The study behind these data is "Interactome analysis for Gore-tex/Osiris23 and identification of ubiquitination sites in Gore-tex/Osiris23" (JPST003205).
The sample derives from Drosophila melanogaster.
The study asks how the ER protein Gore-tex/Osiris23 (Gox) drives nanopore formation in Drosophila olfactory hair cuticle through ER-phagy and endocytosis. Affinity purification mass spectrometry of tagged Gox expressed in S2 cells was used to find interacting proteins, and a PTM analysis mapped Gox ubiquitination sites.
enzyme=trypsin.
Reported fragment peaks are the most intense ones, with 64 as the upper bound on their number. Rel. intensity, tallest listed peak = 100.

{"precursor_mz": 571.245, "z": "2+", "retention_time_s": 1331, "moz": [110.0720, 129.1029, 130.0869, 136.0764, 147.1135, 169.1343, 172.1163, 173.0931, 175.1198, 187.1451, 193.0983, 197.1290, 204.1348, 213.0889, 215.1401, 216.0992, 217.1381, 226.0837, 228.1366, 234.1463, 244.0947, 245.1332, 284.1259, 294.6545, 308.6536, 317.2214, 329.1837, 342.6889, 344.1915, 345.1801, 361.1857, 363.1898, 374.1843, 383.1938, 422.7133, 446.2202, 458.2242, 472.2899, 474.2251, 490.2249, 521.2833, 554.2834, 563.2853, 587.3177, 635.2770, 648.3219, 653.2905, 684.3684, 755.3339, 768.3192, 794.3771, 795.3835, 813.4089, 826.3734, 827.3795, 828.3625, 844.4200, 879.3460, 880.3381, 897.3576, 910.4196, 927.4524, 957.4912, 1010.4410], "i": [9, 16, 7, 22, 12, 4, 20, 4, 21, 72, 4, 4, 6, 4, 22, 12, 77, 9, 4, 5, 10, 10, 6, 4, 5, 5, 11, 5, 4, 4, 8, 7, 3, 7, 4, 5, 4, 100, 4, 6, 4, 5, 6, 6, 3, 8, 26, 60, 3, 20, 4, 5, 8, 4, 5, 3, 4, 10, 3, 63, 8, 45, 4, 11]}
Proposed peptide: MIEDYEADR
Certainty: 99%
Ions assigned: 217.1381 a2+ | 897.3576 y7+ | 653.2905 y5+ | 136.0764 imm. Y | 175.1198 y1+ | 768.3192 y6+ | 1010.4410 y8+ | 245.1332 b2+ | 879.3460 y7-H2O+ | 361.1857 y3+ | 490.2249 y4+ | 635.2770 y5-H2O+ | 880.3381 y7-NH3+